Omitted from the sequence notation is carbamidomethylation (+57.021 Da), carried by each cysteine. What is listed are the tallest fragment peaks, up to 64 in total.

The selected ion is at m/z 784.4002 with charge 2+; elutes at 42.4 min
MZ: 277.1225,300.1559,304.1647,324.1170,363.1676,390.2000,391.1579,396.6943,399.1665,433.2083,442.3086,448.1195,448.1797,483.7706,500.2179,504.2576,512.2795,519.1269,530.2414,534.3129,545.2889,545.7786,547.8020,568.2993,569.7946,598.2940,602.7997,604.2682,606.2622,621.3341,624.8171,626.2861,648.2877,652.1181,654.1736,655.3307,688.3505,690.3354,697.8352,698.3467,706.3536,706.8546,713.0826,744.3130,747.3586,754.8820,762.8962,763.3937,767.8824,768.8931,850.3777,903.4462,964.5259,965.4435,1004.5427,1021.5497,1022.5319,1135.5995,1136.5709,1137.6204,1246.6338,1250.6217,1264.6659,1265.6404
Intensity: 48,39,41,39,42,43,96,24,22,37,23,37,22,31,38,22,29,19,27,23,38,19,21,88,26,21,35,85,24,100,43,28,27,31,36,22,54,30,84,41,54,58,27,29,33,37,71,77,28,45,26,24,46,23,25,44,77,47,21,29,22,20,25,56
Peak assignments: [(534.3129, "y4"), (621.3341, "y5"), (964.5259, "y8"), (1021.5497, "y9"), (1135.5995, "y10"), (568.2993, "y10²⁺"), (706.3536, "y12²⁺"), (304.1647, "b2"), (433.2083, "b3"), (604.2682, "b5"), (1246.6338, "y11-H2O"), (697.8352, "y12-NH3²⁺"), (391.1579, "internal-FEN"), (448.1797, "internal-FENG"), (706.8546, "y12²⁺+i")]
Rank 1: [Carbamyl]-IFENGPFVSCVKK - high, 90%
Molecular formula: C71H110N18O20S; Theoretical neutral mass: 1566.7864 Da; Explained intensity: 34%; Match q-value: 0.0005; Measured neutral mass: 1566.786 Da; Residues whose order the peaks leave open: P6-V8, C10-K13

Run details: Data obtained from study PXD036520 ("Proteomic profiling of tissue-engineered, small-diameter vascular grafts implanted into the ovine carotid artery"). The biological source of the sample is Ovis aries. The proteins had been digested by trypsin. MS/MS acquired on timsTOF Pro.